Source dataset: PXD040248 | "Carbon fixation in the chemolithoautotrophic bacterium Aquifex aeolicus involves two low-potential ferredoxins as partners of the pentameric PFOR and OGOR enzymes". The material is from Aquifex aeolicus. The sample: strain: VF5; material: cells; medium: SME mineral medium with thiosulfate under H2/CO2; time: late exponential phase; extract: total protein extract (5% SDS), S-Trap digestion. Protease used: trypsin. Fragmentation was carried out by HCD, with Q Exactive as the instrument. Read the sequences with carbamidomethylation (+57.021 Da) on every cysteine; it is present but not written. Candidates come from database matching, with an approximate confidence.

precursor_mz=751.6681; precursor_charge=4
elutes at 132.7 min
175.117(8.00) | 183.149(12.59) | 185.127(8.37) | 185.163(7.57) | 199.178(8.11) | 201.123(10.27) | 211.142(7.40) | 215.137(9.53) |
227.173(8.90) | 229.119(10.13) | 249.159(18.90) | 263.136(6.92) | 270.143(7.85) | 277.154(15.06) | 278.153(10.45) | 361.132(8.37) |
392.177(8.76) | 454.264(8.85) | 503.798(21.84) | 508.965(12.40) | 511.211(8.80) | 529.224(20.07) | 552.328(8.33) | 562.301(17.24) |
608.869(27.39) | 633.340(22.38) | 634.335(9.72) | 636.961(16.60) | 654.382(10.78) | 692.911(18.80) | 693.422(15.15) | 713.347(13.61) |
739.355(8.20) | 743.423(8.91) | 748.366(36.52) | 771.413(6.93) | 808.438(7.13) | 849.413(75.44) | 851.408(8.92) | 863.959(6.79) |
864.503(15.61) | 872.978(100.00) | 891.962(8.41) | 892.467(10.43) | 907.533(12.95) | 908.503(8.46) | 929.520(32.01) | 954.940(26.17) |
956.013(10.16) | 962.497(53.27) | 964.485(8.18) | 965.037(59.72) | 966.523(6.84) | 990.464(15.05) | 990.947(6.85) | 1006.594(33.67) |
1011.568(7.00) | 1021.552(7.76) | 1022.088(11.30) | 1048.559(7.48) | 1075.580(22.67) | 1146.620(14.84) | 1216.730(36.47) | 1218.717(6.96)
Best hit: IVALHHHVVPIPATGSDLAILTDAGNLMK 99%
Chemical formula: C135H223N37O38S
Theoretical neutral mass: 3002.6375 Da
Precursor mass error: +1.9 ppm
Explained intensity: 68%
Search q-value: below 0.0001
Species: Aquifex aeolicus
Order taken from the database: I1-V8, P12-A13, T14-D17, G25-L27, M28-K29
Assigned peaks:
175.117(8.00) [?] | 183.149(12.59) [PI-CO internal] | 185.127(8.37) [AL internal] | 185.163(7.57) [a2] | 199.178(8.11) [IL-CO internal] | 201.123(10.27) [DL-CO internal] | 211.142(7.40) [PI internal] | 215.137(9.53) [LT internal] |
227.173(8.90) [IL internal] | 229.119(10.13) [DL internal] | 249.159(18.90) [?] | 263.136(6.92) [?] | 270.143(7.85) [PAT internal] | 277.154(15.06) [?] | 278.153(10.45) [y2] | 361.132(8.37) [TGSD internal] |
392.177(8.76) [?] | 454.264(8.85) [b8(2+)] | 503.798(21.84) [b9(2+)] | 508.965(12.40) [?] | 511.211(8.80) [?] | 529.224(20.07) [PATGSD internal] | 552.328(8.33) [b10(2+)] | 562.301(17.24) [y5] |
608.869(27.39) [b11(2+)] | 633.340(22.38) [y6] | 634.335(9.72) [?] | 636.961(16.60) [?] | 654.382(10.78) [?] | 692.911(18.80) [b13(2+)] | 693.422(15.15) [?] | 713.347(13.61) [?] |
739.355(8.20) [?] | 743.423(8.91) [?] | 748.366(36.52) [y7] | 771.413(6.93) [?] | 808.438(7.13) [?] | 849.413(75.44) [y8] | 851.408(8.92) [?] | 863.959(6.79) [?] |
864.503(15.61) [?] | 872.978(100.00) [b17(2+)] | 891.962(8.41) [?] | 892.467(10.43) [?] | 907.533(12.95) [b8] | 908.503(8.46) [?] | 929.520(32.01) [b18(2+)] | 954.940(26.17) [?] |
956.013(10.16) [?] | 962.497(53.27) [y9] | 964.485(8.18) [?] | 965.037(59.72) [b19(2+)] | 966.523(6.84) [?] | 990.464(15.05) [?] | 990.947(6.85) [?] | 1006.594(33.67) [b9] |
1011.568(7.00) [?] | 1021.552(7.76) [?] | 1022.088(11.30) [?] | 1048.559(7.48) [?] | 1075.580(22.67) [y10] | 1146.620(14.84) [y11] | 1216.730(36.47) [b11] | 1218.717(6.96) [?]